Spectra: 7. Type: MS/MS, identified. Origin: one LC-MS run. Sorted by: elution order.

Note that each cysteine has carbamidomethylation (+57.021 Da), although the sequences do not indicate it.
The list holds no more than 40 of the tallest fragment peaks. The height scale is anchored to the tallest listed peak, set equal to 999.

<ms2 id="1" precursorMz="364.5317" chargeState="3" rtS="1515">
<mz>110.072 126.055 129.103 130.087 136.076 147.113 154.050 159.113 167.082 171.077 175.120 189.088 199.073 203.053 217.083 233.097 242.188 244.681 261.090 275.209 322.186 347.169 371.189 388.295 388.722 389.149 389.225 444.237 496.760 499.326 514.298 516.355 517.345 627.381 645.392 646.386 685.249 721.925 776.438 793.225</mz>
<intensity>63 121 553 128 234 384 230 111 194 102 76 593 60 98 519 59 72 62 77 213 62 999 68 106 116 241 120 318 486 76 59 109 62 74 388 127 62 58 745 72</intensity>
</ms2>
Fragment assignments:
mz,ion
129.103,y1-H2O
130.087,y1-NH3
147.113,y1
159.113,a2
275.209,y2
388.295,y3
388.722,y6^2
389.149,internal-MEQ
444.237,y7-H2O^2
496.760,y8^2
499.326,y4-NH3
516.355,y4
627.381,y5-H2O
645.392,y5
776.438,y6
ID: VSEMEQLKK (prob. 0.99)

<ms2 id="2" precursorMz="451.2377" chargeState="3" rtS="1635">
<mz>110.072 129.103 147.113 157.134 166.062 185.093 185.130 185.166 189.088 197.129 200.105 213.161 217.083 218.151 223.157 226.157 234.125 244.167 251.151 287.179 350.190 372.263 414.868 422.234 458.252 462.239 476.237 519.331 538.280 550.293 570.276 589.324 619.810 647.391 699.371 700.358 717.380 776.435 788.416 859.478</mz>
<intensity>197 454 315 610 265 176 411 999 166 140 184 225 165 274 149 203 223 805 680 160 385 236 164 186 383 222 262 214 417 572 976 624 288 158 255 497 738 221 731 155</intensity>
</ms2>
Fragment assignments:
mz,ion
129.103,y1-H2O
147.113,y1
185.166,a2
213.161,b2
226.157,y2-H2O
244.167,y2
372.263,y3
462.239,y7^2
519.331,y4
538.280,y9-CH4SO^2
570.276,y9^2
619.810,y10^2
647.391,y5
776.435,y6
ID: IVSEM[Oxidation]EQFKPK (prob. 0.99)

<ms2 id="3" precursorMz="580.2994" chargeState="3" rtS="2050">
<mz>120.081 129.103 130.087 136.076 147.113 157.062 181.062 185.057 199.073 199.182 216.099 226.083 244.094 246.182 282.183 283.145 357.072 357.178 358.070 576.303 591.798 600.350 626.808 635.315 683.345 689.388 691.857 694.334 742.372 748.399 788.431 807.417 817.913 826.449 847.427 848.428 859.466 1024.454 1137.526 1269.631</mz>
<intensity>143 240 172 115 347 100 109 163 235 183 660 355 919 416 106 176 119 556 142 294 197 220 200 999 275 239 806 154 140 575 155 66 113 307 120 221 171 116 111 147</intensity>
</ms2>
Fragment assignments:
mz,ion
129.103,y1-H2O
130.087,y1-NH3
147.113,y1
216.099,a2
226.083,b2-H2O
244.094,b2
246.182,y2
357.178,b3
576.303,y5
591.798,y10^2
626.808,y11-NH3^2
635.315,y11^2
683.345,y12-NH3^2
689.388,y6
691.857,y12^2
748.399,y13^2
826.449,y7
1269.631,y11
ID: NELLSNNQHLSNEVK (prob. 0.99)

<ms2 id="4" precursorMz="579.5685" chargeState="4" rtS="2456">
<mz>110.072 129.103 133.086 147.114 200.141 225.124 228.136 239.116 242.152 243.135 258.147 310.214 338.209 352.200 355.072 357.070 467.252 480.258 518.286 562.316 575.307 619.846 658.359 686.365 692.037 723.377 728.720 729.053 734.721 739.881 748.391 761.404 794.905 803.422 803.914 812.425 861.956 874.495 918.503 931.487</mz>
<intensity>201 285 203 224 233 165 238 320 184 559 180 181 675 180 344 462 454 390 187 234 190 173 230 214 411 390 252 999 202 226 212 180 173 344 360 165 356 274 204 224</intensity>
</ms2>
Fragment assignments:
mz,ion
110.072,immonium H
129.103,y1-H2O
147.114,y1
200.141,internal-VQ-CO
225.124,b2-NH3
228.136,internal-VQ
239.116,internal-TH
242.152,b2
243.135,internal-EL
258.147,y2-H2O
352.200,internal-THI
480.258,b4
518.286,y4
575.307,p-NH3^4
619.846,y10^2
658.359,y16^3
692.037,y17^3
734.721,y18^3
739.881,y12-NH3^2
748.391,y12^2
761.404,y6
803.422,y13-H2O^2
803.914,y13-NH3^2
812.425,y13^2
861.956,y14^2
874.495,y7
918.503,y15^2
931.487,b8-NH3
ID: IQTHIVQQENHLLKDELEK (prob. 0.99)

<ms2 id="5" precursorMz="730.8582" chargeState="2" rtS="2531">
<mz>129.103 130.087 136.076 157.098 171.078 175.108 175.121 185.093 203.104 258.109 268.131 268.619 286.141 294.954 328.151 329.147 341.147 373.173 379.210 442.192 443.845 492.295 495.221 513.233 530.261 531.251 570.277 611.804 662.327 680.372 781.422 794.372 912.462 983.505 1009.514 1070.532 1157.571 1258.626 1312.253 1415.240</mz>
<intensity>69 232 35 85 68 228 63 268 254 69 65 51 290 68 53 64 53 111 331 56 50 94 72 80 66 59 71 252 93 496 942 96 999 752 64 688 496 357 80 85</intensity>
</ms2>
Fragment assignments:
mz,ion
175.108,a2
175.121,y1
185.093,b2-H2O
203.104,b2
286.141,b3-H2O
373.173,b4-H2O
379.210,y3
492.295,y4
531.251,b6-H2O
570.277,y11-H2O^2
680.372,y6
781.422,y7
912.462,y8
983.505,y9
1070.532,y10
1157.571,y11
1258.626,y12
ID: TTTSSAMTSTIGFR (prob. 0.99)

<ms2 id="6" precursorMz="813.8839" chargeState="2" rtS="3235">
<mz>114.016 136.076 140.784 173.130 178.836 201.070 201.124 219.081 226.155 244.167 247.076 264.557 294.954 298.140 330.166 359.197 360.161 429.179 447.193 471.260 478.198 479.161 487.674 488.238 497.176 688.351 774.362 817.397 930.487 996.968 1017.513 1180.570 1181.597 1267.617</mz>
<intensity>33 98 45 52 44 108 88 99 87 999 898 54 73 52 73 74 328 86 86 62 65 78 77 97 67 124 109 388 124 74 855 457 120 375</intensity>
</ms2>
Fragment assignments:
mz,ion
136.076,immonium Y
173.130,internal-LS-CO
201.124,internal-LS
219.081,a2
226.155,y2-H2O
244.167,y2
247.076,b2
330.166,internal-SLE
359.197,y3
360.161,b3
429.179,b4-H2O
447.193,b4
488.238,y4
688.351,y6
817.397,y7
930.487,y8
1017.513,y9
1180.570,y10
1267.617,y11
ID: MDLSYSLESIEDPK (prob. 0.99)

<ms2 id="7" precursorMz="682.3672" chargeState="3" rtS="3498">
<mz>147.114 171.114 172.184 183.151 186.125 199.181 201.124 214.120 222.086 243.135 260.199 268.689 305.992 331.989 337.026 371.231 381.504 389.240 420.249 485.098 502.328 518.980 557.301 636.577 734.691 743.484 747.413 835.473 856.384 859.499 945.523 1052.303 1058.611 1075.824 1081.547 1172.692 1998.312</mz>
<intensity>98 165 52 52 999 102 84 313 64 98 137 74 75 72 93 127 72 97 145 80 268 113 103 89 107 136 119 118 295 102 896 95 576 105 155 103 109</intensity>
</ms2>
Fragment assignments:
mz,ion
147.114,y1
186.125,a2
201.124,internal-SL
214.120,b2
243.135,internal-LE
260.199,y2
371.231,y3-H2O
389.240,y3
502.328,y4
743.484,y6
856.384,b8-H2O
945.523,y8
1058.611,y9
ID: NVSETQQSLLSDQILELK (prob. 0.90)

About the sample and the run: Sample species: Homo sapiens. Peptides were generated by digestion with trypsin. MS2 fragmentation method: HCD.